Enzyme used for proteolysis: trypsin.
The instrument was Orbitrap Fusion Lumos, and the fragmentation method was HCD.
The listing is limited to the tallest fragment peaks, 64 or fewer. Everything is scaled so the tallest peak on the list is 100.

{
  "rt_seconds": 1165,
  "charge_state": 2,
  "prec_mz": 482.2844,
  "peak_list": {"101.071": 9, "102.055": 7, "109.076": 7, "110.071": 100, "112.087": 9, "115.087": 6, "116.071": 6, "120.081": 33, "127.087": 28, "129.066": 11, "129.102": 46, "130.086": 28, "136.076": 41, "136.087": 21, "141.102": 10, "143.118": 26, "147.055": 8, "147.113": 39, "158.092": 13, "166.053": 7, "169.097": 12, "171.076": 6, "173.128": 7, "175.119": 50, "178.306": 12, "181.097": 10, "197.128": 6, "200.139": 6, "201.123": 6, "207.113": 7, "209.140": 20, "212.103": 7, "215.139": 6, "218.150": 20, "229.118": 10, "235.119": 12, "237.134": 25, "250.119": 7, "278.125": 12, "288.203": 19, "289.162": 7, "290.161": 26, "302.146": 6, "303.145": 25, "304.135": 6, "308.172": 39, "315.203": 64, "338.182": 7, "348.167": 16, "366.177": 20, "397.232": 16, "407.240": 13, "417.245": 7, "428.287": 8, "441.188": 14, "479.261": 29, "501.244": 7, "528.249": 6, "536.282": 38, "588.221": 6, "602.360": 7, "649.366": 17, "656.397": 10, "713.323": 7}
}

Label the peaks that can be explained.
- y1 +K, 147.113
- y2 +A, 218.150
- y3 +P, 315.203
- y4 +I, 428.287
- y6 +VE, 656.397
- y7(2+) +H, 397.232
- b3 +GIH, 308.172
- b4 +V, 407.240
- b5 +E, 536.282
- b6 +I, 649.366
- y1-H2O, 129.102
- y1-NH3, 130.086
- y2-H2O, 200.139
- y2-NH3, 201.123
- b3-H2O, 290.161
- a2, 143.118
- int. PA-CO, 141.102
- int. PA, 169.097
- int. HV-CO, 209.140
- int. VE, 229.118
- int. HV, 237.134
- int. HVE-H2O, 348.167
- int. HVE, 366.177
- int. IHVE, 479.261
- imm E, 102.055
- imm H, 110.071

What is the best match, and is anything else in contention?
GIHVEIPAK (confidence 0.99)

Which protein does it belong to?
Electron transfer flavoprotein subunit beta (O3P69_018181, A0AAW0TIW9), residues 85 to 93.